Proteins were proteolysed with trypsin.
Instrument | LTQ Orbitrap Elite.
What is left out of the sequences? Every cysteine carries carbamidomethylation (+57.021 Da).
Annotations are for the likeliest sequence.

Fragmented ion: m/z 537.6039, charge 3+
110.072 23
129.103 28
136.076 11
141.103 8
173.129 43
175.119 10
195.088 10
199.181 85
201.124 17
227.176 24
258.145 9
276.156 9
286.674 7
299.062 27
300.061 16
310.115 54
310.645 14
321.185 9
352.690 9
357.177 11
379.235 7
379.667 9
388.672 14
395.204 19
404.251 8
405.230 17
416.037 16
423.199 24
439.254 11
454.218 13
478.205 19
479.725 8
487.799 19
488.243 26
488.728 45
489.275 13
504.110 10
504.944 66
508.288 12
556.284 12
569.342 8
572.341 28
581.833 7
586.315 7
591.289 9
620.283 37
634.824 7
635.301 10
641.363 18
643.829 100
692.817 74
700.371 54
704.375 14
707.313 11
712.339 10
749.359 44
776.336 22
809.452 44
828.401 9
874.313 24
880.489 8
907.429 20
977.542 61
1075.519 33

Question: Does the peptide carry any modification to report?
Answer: Yes (phosphorylation on S10).

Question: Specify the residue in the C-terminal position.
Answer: K, lysine.

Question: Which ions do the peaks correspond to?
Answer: {"276.156": "y2", "404.251": "y3", "572.341": "y5", "286.674": "y5++", "907.429": "y8", "454.218": "y8++", "1075.519": "y10", "635.301": "y12++", "692.817": "y13++", "749.359": "y14++", "227.176": "b2", "704.375": "b7", "352.690": "b7++", "129.103": "y1-H2O", "258.145": "y2-H2O", "641.363": "y6-H3PO4", "321.185": "y6-H3PO4++", "809.452": "y8-H3PO4", "405.230": "y8-H3PO4++", "880.489": "y9-H3PO4", "977.542": "y10-H3PO4", "489.275": "y10-H3PO4++", "586.315": "y12-H3PO4++", "643.829": "y13-H3PO4++", "700.371": "y14-H3PO4++", "199.181": "a2", "504.944": "precursor-H3PO4+++", "195.088": "GH internal", "310.115": "DGH internal", "423.199": "LDGH internal", "110.072": "imm(H)"}

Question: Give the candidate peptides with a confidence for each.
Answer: LLDGHPAPAS[Phospho]PAKEK - almost certain

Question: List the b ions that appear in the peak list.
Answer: b2 and b7.

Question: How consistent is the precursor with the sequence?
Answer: Compared with the calculated m/z (537.6028), the error amounts to +2.1 ppm.

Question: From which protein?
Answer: Transmembrane protein 176B (Tmem176b, Q9R1Q6), residues 244 to 258.